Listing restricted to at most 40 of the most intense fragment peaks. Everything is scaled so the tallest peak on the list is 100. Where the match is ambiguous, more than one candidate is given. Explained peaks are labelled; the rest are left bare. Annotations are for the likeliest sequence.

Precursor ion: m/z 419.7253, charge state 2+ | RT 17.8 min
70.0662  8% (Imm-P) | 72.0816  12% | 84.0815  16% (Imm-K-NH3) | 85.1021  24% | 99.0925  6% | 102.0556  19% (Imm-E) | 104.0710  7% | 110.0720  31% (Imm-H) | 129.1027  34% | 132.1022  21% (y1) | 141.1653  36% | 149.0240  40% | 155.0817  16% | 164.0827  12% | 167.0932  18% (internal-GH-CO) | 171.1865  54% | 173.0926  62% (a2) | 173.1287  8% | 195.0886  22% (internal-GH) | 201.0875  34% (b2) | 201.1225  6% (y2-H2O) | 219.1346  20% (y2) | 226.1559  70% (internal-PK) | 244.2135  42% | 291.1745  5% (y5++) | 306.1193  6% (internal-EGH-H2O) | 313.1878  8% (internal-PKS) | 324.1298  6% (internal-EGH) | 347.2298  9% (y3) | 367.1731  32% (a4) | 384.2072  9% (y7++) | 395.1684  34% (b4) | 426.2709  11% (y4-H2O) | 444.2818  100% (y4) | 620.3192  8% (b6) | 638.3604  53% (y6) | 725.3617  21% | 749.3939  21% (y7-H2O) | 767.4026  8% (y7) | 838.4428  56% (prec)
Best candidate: AEGHPKSL [secure]
Modifications: none
Elemental formula: C36H59N11O12
Mass error: +1.9 ppm
Intensity explained: 69%
Bonds covered: 7 of 7
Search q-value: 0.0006
Protein match: RNA-binding protein 34 (RBM34, P42696)
Residues: 394-401
Taxon: Homo sapiens

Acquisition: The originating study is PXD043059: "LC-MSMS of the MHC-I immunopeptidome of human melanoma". The sample was sourced from Homo sapiens. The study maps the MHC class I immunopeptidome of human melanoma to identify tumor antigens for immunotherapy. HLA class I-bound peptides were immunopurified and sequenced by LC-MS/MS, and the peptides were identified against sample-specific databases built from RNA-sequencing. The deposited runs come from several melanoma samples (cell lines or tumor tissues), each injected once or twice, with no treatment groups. The sample: extract: MHC class I immunoprecipitated peptides. Undigested sample; no protease applied. Note that the instrument was orbitrap.